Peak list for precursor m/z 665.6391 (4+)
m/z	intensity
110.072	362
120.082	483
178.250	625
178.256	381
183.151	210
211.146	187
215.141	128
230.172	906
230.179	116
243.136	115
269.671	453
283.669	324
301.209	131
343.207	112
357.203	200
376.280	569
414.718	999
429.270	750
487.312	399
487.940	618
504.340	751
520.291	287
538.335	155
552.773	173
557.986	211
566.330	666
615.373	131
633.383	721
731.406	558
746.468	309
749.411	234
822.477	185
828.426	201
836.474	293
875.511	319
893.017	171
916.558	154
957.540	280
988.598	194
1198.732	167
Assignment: [+229.1629]-AQHFDFEK[+229.1629]PILELEQK[+229.1629] (0.99)
Modified residues: a TMT 6/10/11-plex tag on the N-terminus, a TMT 6/10/11-plex tag on K8 and a TMT 6/10/11-plex tag on K16
Molecular formula: C115[13C]12H198N25[15N]3O33
Theoretical neutral mass: 2658.4990 Da
Protein: Acetyl-coenzyme A carboxylase carboxyl transferase subunit alpha (accA, B8FTK8)
Location: 2-17
Observed mass: 2658.527 Da
Residues the ladder does not order: F6-E7
Fragment ions: 376.280 -> y1+ +K[+229.1629] | 504.340 -> y2+ +Q | 633.383 -> y3+ +E | 746.468 -> y4+ +L | 875.511 -> y5+ +E | 988.598 -> y6+ +L | 1198.732 -> y8+ +PI | 916.558 -> y11++ +FEK[+229.1629] | 301.209 -> b1+ +[+229.1629]-A | 429.270 -> b2+ +Q | 566.330 -> b3+ +H | 283.669 -> b3++ | 357.203 -> b4++ +F | 828.426 -> b5+ +D | 414.718 -> b5++ | 552.773 -> b7++ +FE | 731.406 -> b8++ +K[+229.1629] | 487.940 -> b8+++ | 520.291 -> b9+++ +P | 836.474 -> b10++ +I | 557.986 -> b10+++ | 893.017 -> b11++ +L | 957.540 -> b12++ +E | 487.312 -> y2-NH3+ | 615.373 -> y3-H2O+ | 538.335 -> a3+ | 183.151 -> internal PI-CO | 211.146 -> internal PI | 215.141 -> internal LE-CO | 243.136 -> internal LE | 749.411 -> internal DFEK[+229.1629] | 110.072 -> immonium H | 120.082 -> immonium F | 230.172 -> tag ion

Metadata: The sample is from Desulfitobacterium hafniense DCB-2. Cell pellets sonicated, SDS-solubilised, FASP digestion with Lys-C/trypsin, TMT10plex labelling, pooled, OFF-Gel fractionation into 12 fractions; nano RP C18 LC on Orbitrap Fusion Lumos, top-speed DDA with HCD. Conditions of this sample: strain: DCB-2; material: cells; extract: OFF-Gel peptide fraction; fraction: 03. Digestion: trypsin. Setup: Orbitrap Fusion Lumos, HCD.